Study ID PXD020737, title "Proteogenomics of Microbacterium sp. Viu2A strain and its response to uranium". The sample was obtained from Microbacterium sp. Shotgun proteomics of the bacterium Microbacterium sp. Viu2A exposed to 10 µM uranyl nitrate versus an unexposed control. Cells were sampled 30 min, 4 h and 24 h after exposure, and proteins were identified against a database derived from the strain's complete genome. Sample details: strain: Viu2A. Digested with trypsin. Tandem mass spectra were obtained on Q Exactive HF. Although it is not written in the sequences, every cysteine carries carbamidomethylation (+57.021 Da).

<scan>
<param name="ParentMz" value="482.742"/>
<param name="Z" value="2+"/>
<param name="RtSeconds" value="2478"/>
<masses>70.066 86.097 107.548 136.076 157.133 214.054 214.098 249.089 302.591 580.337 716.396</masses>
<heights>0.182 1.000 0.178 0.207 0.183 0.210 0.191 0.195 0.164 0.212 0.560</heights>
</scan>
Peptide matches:
1. M(ox)TVELAER: 0.60
Peak labels: 86.097 = imm(L/I), 249.089 = b2, 716.396 = y6